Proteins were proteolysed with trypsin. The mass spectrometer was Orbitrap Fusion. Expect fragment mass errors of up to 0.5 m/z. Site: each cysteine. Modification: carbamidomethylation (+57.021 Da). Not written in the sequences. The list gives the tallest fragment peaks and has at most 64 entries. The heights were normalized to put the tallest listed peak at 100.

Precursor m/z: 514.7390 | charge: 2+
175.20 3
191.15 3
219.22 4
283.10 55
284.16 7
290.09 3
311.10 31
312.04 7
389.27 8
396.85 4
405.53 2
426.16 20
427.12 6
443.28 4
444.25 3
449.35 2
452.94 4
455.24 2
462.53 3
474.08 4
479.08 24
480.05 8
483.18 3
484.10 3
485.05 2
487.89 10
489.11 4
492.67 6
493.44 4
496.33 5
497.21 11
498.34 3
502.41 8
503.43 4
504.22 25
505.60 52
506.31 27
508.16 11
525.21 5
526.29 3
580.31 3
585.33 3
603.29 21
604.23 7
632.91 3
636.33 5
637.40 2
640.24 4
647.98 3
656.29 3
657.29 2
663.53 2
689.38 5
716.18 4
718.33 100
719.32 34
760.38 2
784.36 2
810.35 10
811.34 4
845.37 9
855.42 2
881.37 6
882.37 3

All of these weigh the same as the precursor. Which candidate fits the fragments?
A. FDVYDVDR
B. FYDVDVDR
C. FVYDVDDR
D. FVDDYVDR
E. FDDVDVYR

Answer: B
Matched ions (b and y): 7 for A, 11 for B, 6 for C, 5 for D and 2 for E.

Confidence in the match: 0.99
Annotated peaks: {"y1+": 175.20, "a2+": 283.10, "y2+": 290.09, "b2+": 311.10, "y3+": 389.27, "b3+": 426.16, "b3+ M+1": 427.12, "a4+": 497.21, "y4+": 504.22, "p-H2O++": 505.60, "b4-NH3+": 508.16, "b4+": 525.21, "y5-H2O+": 585.33, "y5+": 603.29, "y5+ M+1": 604.23, "b5+": 640.24, "y6+": 718.33, "y6+ M+1": 719.32, "y7+": 881.37, "y7+ M+1": 882.37}